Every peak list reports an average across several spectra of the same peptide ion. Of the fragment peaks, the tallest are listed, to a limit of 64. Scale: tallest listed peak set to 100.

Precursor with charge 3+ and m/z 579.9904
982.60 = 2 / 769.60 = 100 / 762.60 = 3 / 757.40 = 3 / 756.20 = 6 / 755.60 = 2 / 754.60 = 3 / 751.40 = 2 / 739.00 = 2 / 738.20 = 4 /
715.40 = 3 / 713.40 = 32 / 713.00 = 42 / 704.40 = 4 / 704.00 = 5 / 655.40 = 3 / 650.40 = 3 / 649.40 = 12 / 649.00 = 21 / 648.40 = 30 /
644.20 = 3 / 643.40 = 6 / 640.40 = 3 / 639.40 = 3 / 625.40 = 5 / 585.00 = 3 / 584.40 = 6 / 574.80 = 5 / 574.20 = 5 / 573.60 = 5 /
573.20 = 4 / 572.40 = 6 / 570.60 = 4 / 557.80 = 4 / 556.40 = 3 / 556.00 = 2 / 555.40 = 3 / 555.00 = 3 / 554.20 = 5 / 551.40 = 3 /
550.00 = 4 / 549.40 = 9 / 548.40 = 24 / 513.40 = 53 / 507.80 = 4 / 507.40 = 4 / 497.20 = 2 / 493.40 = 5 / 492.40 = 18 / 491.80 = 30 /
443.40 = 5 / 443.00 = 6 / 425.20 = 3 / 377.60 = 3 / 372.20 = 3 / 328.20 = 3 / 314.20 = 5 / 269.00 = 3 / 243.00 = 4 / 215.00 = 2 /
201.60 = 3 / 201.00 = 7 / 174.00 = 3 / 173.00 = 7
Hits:
1) SIIEEAIPMVTGPKPR (confidence 0.99)
Modified residues: none
Calculated mass: 1736.9495 Da
Intensity explained: 54%
Bond coverage: 7 of 15
Residues the ladder does not order: S1-I2, E5-A6, P8-V10, T11-G12, P13-R16
Peak annotations:
* 497.20 = y4
* 655.40 = y6
* 982.60 = y9
* 491.80 = y9++
* 548.40 = y10++
* 648.40 = y12++
* 713.00 = y13++
* 769.60 = y14++
* 513.40 = y14+++
* 201.00 = b2
* 314.20 = b3
* 643.40 = b6
* 425.20 = b4-H2O

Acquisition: Taxonomy: Danio rerio. The spectra were recorded with CID fragmentation. The fragment scans are low resolution (about ±0.5 m/z).